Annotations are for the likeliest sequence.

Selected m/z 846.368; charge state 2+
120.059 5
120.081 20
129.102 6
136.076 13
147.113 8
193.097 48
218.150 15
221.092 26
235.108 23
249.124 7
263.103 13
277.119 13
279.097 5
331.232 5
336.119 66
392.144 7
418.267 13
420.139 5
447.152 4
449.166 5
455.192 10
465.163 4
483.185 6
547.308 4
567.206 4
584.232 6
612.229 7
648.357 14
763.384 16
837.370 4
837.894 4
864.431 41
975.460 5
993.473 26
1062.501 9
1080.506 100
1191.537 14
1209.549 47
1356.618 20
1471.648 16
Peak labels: {"y1 +K": 147.113, "y2 +A": 218.150, "y3 +I": 331.232, "y4 +S": 418.267, "y5 +E": 547.308, "y6 +T": 648.357, "y7 +D": 763.384, "y8 +T": 864.431, "y9 +E": 993.473, "y10 +S": 1080.506, "y11 +E": 1209.549, "y12 +F": 1356.618, "y13 +D": 1471.648, "b2 +GY": 221.092, "b3 +D": 336.119, "b4 +F": 483.185, "b5 +E": 612.229, "y1-H2O": 129.102, "y9-H2O": 975.460, "y10-H2O": 1062.501, "y11-H2O": 1191.537, "a2": 193.097, "a4": 455.192, "a5": 584.232, "prec-H2O²⁺": 837.370, "internal DF-CO": 235.108, "internal FE-CO": 249.124, "internal DF": 263.103, "internal FE": 277.119, "internal YD": 279.097, "internal DFE": 392.144, "immonium F": 120.081, "immonium Y": 136.076}
Match: GYDFESETDTESIAK [0.99]
PTMs: none; Calculated mass: 1690.7210 Da; Matched intensity: 95%; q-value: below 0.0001; From protein: glutamine--fructose-6-phosphate transaminase (isomerizing) (gfpt1, A0A2U9BSG3); Location: 140-154; Protein's organism: Scophthalmus maximus; Residues whose order the peaks leave open: G1-Y2

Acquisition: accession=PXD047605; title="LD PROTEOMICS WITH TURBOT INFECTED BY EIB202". The sample was prepared from Scophthalmus maximus. Experimental condition: material: liver lipid droplets; time: 48 hours post-injection; treatment: PBS injection (control). Enzyme: trypsin. MS instrument: Q Exactive HF | fragmentation: HCD.